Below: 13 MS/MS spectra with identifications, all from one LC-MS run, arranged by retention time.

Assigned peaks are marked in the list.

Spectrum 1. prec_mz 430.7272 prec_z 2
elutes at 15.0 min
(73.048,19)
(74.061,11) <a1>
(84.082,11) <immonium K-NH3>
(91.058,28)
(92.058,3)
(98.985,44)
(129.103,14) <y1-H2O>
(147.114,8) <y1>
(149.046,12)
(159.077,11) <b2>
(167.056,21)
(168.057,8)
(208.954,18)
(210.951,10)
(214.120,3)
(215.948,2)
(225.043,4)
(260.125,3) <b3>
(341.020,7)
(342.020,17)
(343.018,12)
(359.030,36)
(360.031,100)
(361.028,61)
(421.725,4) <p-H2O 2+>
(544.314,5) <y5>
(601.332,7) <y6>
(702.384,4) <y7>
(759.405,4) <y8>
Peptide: TGTGPDGKK
Confidence: highly likely

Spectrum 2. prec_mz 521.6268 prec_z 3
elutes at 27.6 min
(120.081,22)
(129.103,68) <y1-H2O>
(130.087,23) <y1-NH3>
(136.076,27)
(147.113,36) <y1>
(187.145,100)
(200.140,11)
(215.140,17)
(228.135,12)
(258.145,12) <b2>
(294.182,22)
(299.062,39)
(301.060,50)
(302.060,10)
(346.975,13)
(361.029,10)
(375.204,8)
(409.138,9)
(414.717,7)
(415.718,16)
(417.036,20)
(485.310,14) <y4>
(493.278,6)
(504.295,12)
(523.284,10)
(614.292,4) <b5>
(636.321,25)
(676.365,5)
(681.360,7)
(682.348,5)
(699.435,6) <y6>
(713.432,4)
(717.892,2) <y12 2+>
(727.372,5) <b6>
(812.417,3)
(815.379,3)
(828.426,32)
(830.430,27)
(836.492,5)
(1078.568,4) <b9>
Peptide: KENNQIHTLPIQK
Confidence: almost certain

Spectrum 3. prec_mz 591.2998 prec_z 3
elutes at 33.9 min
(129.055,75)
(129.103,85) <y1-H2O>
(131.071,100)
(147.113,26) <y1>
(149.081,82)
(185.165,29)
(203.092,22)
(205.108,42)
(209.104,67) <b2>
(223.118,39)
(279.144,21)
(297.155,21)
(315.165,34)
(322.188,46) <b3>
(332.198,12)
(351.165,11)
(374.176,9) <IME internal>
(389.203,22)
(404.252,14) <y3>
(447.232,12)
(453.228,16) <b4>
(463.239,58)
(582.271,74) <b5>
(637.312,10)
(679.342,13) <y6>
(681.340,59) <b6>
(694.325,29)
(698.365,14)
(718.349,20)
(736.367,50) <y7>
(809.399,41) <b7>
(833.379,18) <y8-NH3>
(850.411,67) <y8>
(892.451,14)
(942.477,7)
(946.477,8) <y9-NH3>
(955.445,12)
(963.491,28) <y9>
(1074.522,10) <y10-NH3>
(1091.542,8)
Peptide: AHIMEVQINGGSMKEK
Confidence: almost certain

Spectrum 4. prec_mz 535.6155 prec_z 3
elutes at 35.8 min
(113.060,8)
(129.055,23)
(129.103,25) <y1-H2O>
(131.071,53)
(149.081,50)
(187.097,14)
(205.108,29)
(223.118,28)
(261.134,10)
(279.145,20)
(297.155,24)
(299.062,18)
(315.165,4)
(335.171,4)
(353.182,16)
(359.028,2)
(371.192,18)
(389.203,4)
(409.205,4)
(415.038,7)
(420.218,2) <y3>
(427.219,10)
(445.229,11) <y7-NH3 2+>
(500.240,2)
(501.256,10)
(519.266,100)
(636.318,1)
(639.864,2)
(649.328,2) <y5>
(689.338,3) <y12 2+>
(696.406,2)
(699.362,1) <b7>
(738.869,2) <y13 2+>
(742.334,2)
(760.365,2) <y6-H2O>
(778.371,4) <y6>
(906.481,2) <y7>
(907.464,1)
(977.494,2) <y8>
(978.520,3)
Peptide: KVGDDIAKETQSWK
Confidence: highly likely

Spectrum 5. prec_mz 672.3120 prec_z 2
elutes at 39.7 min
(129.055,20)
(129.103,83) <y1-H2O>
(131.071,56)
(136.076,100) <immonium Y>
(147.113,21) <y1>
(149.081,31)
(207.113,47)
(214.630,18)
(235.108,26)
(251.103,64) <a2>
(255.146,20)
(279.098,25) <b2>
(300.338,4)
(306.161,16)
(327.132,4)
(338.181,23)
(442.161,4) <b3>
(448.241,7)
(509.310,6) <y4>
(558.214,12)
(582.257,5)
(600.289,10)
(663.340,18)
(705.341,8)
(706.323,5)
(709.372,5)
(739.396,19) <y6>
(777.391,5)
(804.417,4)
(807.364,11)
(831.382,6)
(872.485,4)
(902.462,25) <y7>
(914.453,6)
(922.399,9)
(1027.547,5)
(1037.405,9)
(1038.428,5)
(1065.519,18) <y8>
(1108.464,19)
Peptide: DYYYTESFKK
Confidence: almost certain
Likely interfering peptide: AYADDTGVEDMR/2 at m/z 671.78, with 235.11 b2, 306.16 y2, 706.32 y6, 807.36 y7, 922.40 y8, 1037.41 b10, 1108.46 y10

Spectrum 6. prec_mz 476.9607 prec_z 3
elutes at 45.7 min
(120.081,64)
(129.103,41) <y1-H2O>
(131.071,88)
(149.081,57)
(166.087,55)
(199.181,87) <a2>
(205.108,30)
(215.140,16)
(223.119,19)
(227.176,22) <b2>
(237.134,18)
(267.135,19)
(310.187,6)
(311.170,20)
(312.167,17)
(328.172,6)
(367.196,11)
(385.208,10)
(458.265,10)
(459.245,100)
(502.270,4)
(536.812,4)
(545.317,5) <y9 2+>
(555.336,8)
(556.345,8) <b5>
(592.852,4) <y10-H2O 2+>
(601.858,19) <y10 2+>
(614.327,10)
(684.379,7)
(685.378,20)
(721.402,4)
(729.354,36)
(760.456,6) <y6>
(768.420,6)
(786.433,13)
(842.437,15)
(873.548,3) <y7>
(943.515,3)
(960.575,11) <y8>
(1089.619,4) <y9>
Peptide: LILESLEKDKLK
Confidence: highly likely

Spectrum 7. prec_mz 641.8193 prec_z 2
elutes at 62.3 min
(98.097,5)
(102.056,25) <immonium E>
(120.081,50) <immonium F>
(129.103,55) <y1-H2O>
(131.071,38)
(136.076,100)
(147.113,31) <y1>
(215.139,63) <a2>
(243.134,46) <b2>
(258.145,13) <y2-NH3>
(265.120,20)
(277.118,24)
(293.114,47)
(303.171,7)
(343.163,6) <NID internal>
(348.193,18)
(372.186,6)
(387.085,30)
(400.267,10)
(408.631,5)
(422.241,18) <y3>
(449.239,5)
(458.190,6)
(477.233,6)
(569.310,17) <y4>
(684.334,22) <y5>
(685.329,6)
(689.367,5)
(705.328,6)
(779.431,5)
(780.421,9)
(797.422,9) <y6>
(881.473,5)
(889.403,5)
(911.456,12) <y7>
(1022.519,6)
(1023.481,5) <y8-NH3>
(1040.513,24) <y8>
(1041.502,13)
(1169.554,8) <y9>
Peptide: IEENIDFFQK
Confidence: almost certain

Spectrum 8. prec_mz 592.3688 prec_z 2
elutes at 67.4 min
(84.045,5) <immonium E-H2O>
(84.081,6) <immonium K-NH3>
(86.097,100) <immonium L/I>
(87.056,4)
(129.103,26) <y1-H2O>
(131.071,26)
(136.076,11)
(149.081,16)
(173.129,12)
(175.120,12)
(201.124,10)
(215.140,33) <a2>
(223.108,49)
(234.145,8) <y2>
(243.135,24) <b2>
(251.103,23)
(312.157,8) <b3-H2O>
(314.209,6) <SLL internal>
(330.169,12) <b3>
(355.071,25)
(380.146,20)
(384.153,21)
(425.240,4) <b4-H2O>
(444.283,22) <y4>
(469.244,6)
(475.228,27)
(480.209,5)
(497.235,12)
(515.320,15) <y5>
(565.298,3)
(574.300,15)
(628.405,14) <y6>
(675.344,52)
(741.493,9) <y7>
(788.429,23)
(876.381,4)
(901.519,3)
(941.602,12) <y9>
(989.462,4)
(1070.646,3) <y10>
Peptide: IESLLIAPISK
Confidence: almost certain
Likely interfering peptide: SYELPDGNIITVGNER/3 at m/z 592.96, with 175.12 y1, 251.10 b2, 380.15 b3, 475.23 y4, 574.30 y5, 675.34 y6, 788.43 y7, 876.38 b8, 989.46 b9

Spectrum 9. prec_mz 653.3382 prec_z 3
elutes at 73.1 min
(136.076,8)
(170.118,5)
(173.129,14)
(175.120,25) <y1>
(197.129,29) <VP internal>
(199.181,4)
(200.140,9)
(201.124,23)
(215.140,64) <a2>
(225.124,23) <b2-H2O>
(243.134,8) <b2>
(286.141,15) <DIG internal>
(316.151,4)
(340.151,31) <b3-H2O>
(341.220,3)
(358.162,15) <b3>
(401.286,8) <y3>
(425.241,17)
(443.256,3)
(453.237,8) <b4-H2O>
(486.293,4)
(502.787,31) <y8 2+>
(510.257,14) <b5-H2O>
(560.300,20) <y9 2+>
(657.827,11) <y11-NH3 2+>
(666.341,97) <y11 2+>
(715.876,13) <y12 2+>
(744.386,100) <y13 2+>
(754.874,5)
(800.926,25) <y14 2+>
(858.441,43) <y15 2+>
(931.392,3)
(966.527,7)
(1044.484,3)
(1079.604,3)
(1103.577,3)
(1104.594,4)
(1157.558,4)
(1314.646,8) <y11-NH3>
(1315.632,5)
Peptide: EIDIGVPDDNGRFEILR
Confidence: almost certain

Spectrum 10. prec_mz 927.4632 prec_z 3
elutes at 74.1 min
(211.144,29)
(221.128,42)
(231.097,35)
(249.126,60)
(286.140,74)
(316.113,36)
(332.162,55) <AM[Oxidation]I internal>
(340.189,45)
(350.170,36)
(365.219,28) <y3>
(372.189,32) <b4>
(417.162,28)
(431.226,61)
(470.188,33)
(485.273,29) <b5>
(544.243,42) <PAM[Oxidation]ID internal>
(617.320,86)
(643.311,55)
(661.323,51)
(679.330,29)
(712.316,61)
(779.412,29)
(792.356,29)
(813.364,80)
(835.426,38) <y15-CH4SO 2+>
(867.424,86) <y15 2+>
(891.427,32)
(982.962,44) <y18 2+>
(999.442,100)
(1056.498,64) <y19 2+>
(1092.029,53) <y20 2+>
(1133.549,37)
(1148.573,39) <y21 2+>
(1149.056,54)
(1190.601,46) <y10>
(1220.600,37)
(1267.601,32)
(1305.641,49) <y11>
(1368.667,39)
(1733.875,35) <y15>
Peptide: VANSLLAFGSSPAM[Oxidation]IDNPKEVEEFAK
Confidence: highly likely

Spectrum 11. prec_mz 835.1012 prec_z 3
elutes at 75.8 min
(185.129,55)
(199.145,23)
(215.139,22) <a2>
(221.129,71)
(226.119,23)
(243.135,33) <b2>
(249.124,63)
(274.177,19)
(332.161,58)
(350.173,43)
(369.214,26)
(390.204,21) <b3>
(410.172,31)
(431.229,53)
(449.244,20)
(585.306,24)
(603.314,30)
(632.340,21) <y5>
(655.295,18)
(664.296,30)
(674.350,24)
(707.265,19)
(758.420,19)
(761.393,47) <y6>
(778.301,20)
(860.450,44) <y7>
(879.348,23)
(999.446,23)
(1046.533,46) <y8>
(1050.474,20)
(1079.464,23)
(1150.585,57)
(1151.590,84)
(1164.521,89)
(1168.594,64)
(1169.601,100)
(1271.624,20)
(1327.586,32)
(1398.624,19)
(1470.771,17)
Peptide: LEFLASLKNESPQWVEETNIR
Confidence: highly likely

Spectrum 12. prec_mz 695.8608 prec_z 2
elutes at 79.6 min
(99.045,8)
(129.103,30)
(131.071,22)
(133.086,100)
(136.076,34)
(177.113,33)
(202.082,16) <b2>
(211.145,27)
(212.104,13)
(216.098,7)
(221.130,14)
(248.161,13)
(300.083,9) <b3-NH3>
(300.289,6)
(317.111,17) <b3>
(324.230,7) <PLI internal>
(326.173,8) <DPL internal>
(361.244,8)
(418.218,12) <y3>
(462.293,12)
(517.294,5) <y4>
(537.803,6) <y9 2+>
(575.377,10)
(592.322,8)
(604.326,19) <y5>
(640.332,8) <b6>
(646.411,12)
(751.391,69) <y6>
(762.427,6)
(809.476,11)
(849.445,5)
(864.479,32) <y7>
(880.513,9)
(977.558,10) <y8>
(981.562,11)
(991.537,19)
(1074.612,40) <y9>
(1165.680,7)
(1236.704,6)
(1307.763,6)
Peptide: SNDPLIFSVGWR
Confidence: almost certain

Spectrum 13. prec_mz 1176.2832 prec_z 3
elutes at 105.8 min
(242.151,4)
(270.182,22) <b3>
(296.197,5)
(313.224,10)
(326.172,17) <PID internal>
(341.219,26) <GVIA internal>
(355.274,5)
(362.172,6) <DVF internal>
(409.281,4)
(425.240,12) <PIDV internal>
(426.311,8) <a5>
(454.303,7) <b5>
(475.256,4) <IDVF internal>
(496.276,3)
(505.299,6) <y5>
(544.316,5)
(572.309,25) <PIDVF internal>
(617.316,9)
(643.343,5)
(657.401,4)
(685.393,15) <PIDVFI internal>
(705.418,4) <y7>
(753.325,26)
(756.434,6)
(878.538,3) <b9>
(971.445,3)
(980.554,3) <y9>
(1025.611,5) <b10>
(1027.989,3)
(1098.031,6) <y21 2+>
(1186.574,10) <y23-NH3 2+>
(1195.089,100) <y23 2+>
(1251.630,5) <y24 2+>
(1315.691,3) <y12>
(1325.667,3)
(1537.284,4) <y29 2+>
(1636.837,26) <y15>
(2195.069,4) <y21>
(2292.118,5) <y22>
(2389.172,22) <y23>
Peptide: LGVIAPIDVFIPPGPTGMDPSHTSFFQSLGISTK
Confidence: highly likely

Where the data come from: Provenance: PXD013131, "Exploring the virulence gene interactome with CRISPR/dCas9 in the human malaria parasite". Sample organism: Plasmodium falciparum 3D7. Formaldehyde cross-linked ring-stage parasites, nuclear chromatin sonicated, anti-HA immunoprecipitation of dCas9-3HA, on-bead trypsin/LysC digestion, C18 StageTip desalting; nanoLC-MS/MS data-dependent label-free on Q Exactive HF-X. The sample: strain: 3D7. Digestion protease: trypsin. Tandem mass spectra were obtained on Q Exactive HF-X by means of HCD fragmentation.